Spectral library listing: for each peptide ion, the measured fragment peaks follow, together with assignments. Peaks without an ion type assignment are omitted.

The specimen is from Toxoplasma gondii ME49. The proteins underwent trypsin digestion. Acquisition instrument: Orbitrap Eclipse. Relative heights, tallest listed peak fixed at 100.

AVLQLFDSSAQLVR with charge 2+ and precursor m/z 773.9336
1376.740|8% = y12
1263.672|26% = y11
1246.639|12% = y11-NH3
1135.609|73% = y10
1022.526|100% = y9
961.510|50% = b9
875.457|44% = y8
760.429|30% = y7
673.401|12% = y6
623.333|7% = y11-H2O++
412.256|9% = b4
355.232|6% = int LQL
284.196|13% = b3
242.149|30% = int LQ
175.118|16% = y1
171.112|16% = b2
143.117|14% = a2
120.080|8% = immonium F
Confidence in the match: very strong

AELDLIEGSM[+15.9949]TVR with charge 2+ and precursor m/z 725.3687
1249.648|11% = y11
1136.554|50% = y10
1072.561|26% = y10-CH4SO
1021.531|33% = y9
957.536|20% = y9-CH4SO
908.453|76% = y8
844.451|50% = y8-CH4SO
795.368|100% = y7
731.370|64% = y7-CH4SO
666.327|49% = y6
602.326|28% = y6-CH4SO
542.285|27% = b5
514.285|17% = a5
429.198|36% = b4
342.203|17% = int LDL
314.172|17% = b3
243.134|10% = int EL
229.119|14% = int LD
215.139|25% = int EL-CO
201.122|9% = int TV
201.087|59% = b2
175.120|11% = y1
173.092|27% = a2
Confidence in the match: very strong

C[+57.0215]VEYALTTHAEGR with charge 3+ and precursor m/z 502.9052
955.500|16% = y9
884.466|18% = y8
771.378|48% = y7
670.330|23% = y6
569.280|30% = y5
478.251|11% = y9++
432.221|29% = y4
386.190|13% = y7++
293.113|12% = int EY
285.144|18% = y5++
265.119|23% = int EY-CO
260.108|15% = b2
232.140|17% = y2
232.112|100% = a2
175.119|12% = y1
136.075|14% = immonium Y
133.043|20% = a1
110.071|11% = immonium H
Confidence in the match: very strong

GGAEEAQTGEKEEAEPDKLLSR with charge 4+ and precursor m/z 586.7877
957.532|19% = y8
950.993|19% = y17++
906.959|19% = y16-NH3++
851.440|64% = y15++
828.496|100% = y7
800.914|41% = y14++
720.356|21% = y19+++
677.342|37% = y18+++
634.662|37% = y17+++ isotope
634.327|26% = y17+++
616.414|34% = y5
567.962|25% = y15+++
488.319|30% = y4
414.751|88% = y7++
375.236|24% = y3
259.092|17% = int EE
201.087|38% = int AE
200.104|19% = int AQ
186.087|30% = b3
175.119|23% = y1
173.092|33% = int AE-CO
Confidence in the match: very strong

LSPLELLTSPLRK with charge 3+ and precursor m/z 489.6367
1169.724|18% = y10
1056.643|49% = y9
927.599|46% = y8
814.516|60% = y7
701.431|100% = y6
677.409|17% = y12++
633.893|78% = y11++
600.383|64% = y5
585.367|25% = y10++
566.356|19% = int PLELL
540.300|8% = b5
528.825|22% = y9++
519.820|12% = y9-H2O++
513.352|73% = y4
464.304|10% = y8++
453.271|51% = int PLEL
422.931|43% = y11+++
356.218|10% = int LEL
340.187|55% = int PLE
300.695|12% = y5++
257.179|26% = y4++
243.134|18% = int LE
215.138|8% = int LT
211.144|34% = int PL
201.123|44% = b2
183.149|53% = int PL-CO
173.128|58% = a2
Confidence in the match: very strong

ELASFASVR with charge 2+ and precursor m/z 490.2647
737.394|100% = y7
719.385|8% = y7-H2O
666.356|71% = y6
579.325|48% = y5
481.256|19% = precursor-H2O++
432.257|62% = y4
383.194|6% = b4-H2O
361.220|19% = y3
296.162|6% = b3-H2O
243.134|16% = b2
225.123|12% = b2-H2O
215.139|75% = a2
175.119|25% = y1
159.076|8% = int AS
131.081|7% = int AS-CO
120.081|30% = immonium F
102.055|8% = a1
86.096|32% = immonium L/I
84.044|9% = immonium E-H2O
Confidence in the match: very strong